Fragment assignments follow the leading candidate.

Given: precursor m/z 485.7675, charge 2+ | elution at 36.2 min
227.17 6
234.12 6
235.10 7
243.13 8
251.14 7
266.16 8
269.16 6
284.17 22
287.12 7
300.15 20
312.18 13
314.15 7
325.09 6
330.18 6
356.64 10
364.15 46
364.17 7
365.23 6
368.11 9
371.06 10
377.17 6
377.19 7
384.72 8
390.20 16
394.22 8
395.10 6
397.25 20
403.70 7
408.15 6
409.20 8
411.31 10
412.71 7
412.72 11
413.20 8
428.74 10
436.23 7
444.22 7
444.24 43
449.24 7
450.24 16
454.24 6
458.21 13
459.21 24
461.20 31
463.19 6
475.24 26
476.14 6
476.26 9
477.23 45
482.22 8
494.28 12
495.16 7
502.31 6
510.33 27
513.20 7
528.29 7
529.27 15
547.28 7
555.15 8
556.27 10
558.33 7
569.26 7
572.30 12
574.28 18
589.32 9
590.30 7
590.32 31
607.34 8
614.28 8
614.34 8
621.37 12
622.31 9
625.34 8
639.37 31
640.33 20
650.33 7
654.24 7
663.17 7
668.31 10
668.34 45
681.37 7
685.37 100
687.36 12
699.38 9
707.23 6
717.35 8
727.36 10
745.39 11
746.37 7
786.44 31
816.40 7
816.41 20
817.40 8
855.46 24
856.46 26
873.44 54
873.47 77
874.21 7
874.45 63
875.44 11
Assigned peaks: {"y2 +HK": 284.17, "y3 +L": 397.25, "y4 +L": 510.33, "y5 +E": 639.37, "y6 +F": 786.44, "y7 +S": 873.47, "b4": 461.20, "b5 +L": 574.28, "b6 +L": 687.36, "b7^2+ +H": 412.71, "y2-18": 266.16, "y5-18": 621.37, "y6-18^2+": 384.72, "y7-18": 855.46, "y7-17^2+": 428.74, "b3-18": 314.15, "b5-18": 556.27, "b7-18^2+": 403.70, "internal SFE": 364.15, "internal FEL": 390.20, "internal SFEL": 477.23, "y7-18 isotope": 856.46}
Candidate peptides:
* PSFELLHK	99%
Mods: none
Calculated monoisotopic mass: 969.5284 Da

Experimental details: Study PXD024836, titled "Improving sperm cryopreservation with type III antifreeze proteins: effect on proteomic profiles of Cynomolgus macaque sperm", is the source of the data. Digestion: trypsin. The instrument in this experiment was timsTOF Pro.